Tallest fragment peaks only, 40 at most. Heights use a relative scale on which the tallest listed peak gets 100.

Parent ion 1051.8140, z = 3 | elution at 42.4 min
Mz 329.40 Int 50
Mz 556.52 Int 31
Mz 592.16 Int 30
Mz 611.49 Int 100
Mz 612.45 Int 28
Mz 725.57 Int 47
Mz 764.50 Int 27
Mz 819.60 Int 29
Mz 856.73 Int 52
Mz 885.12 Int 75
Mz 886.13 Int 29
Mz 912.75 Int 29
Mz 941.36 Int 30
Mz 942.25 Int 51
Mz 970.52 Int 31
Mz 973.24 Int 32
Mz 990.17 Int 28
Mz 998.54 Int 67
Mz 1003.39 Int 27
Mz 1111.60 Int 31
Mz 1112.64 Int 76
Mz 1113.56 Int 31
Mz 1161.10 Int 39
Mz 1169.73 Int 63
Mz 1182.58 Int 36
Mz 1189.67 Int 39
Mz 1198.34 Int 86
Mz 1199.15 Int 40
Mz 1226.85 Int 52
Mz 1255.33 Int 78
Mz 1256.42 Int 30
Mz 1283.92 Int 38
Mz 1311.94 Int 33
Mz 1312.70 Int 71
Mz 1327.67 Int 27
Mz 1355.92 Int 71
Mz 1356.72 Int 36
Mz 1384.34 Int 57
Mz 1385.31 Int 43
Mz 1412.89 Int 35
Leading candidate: AGGSNGSNNGNNNNLNQSAE(+57.02)AGSIENPGKPGR
Assignment confidence: 0.35
Neutral mass: 3152.420 Da
What each peak is: 611.49: y_6, 1198.34: y_23^2, 1255.33: y_24^2, 1112.64: y_21^2, 885.12: y_17^2, 1355.92: y_26^2, 998.54: y_19^2, 1169.73: y_22^2, 1384.34: y_27^2, 329.40: y_3, 725.57: y_7, 1182.58: y_12, 1311.94: b_27-18^2 or y_25^2, 1111.60: y_11, 556.52: y_11^2, 592.16: y_12^2, 941.36: y_18^2, 612.45: y_6 isotope, 1003.39: y_30-18^3

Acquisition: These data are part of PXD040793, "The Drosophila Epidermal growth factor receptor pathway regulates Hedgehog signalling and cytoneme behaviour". The sample material stems from Drosophila melanogaster. Conditions of this sample: material: whole larvae; genotype: act-Gal4, Gal80ts > UAS-Ihog-RFP; treatment: RFP-Trap pull-down of Ihog-RFP; time: 18 h transgene expression; extract: RFP-Trap immunoprecipitate. Digestion was done with trypsin. The mass spectrometer used was LTQ Orbitrap Velos, with CID as the fragmentation method. Low-resolution MS/MS; allow 0.5 m/z on fragment masses.